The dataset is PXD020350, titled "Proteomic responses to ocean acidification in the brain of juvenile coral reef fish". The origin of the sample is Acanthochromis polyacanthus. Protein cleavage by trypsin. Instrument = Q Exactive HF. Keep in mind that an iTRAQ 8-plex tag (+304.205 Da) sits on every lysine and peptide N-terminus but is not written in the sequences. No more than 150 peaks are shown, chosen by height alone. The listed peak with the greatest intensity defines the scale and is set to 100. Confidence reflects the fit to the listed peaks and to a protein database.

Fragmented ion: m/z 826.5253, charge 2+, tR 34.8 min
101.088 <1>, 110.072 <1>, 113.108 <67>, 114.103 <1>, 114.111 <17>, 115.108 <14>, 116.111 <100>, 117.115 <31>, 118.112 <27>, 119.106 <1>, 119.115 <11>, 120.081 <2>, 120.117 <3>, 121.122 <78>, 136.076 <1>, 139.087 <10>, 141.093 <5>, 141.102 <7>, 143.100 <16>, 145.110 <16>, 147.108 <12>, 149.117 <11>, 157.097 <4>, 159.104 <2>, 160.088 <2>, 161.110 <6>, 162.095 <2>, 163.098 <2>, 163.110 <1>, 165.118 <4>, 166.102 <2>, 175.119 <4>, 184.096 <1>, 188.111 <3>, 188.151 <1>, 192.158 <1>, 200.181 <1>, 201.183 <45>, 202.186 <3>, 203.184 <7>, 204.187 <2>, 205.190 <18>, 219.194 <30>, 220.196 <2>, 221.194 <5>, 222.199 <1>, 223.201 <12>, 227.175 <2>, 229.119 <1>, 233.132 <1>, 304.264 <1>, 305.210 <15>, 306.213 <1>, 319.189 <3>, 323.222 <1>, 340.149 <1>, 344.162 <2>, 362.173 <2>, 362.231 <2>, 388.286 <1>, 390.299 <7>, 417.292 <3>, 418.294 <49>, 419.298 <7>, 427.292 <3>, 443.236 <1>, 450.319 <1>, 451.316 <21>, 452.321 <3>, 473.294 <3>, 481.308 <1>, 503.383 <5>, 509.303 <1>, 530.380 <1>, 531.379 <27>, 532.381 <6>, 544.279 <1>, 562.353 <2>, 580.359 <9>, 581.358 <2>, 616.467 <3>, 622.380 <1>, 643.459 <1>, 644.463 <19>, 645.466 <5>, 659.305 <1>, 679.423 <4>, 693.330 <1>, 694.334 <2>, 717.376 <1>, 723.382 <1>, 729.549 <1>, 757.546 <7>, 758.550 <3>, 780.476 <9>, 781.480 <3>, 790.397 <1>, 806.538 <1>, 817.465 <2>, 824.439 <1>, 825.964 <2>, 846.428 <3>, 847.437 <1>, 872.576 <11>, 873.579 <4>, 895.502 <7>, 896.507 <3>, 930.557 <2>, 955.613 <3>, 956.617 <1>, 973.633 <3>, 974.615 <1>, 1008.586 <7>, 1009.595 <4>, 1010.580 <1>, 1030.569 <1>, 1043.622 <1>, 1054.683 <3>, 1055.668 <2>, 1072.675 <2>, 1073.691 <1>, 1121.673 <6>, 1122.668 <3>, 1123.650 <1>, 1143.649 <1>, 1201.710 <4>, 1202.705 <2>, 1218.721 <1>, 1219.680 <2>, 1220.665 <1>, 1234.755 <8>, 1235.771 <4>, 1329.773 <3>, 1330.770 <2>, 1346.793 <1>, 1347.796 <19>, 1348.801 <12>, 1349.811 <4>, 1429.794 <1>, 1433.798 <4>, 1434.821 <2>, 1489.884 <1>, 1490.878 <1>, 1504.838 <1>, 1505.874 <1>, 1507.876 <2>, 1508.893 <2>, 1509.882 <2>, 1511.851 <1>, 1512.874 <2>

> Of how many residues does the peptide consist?
It contains 9 residues.

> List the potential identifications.
  LLLLDTVEK [firm, 99%]

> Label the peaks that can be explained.
113.108 reporter ion, 114.103 reporter ion, 114.111 reporter ion, 115.108 reporter ion, 116.111 reporter ion, 117.115 reporter ion, 118.112 reporter ion, 119.106 reporter ion, 119.115 reporter ion, 120.117 reporter ion, 121.122 reporter ion, 305.210 tag ion, 306.213 tag ion 13C, 390.299 a1, 418.294 b1, 419.298 b1 13C, 451.316 y1, 452.321 y1 13C, 503.383 a2, 531.379 b2, 532.381 b2 13C, 562.353 y2-18, 580.359 y2, 581.358 y2 13C, 616.467 a3, 644.463 b3, 645.466 b3 13C, 679.423 y3, 729.549 a4, 757.546 b4, 758.550 b4 13C, 780.476 y4, 781.480 y4 13C, 872.576 b5, 873.579 b5 13C, 895.502 y5, 896.507 y5 13C, 955.613 b6-18, 956.617 b6-18 13C, 1008.586 y6, 1009.595 y6 13C, 1054.683 b7-18, 1121.673 y7, 1122.668 y7 13C, 1234.755 y8

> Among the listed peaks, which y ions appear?
y1, y2, y3, y4, y5, y6, y7 and y8.